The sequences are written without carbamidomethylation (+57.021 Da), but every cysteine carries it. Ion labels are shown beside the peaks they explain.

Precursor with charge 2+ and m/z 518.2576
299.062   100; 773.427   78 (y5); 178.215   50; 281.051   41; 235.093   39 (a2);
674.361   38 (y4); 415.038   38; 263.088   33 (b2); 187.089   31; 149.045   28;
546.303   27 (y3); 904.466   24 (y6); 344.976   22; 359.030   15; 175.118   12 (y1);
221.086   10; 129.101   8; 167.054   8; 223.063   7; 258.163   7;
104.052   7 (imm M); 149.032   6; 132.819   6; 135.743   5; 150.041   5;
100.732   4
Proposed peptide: MMVQK[GG]ER
Conf.: confident
Modifications: a diglycine remnant of ubiquitin on K5
Molecular formula: C41H74N14O13S2
Theoretical neutral mass: 1034.5001 Da
Matched intensity: 40%
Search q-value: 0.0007
Protein: Multifunctional protein CAD (CAD, P27708)
Residues: 1949-1955
Species: Homo sapiens
Observed mass: 1034.501 Da

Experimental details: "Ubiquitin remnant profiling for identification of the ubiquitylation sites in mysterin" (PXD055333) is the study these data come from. Species of origin: Homo sapiens. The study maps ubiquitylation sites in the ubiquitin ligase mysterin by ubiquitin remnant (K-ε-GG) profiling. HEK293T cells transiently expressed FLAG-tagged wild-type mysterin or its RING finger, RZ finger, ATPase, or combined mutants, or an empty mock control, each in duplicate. Experimental condition: strain: HEK293T; material: cells; genotype: mysterin RING finger mutant (H4014N) overexpression; extract: K-ε-GG ubiquitin remnant peptide enrichment. Enzyme used for proteolysis: trypsin. Fragment spectra were generated by HCD and measured on Orbitrap Fusion Lumos.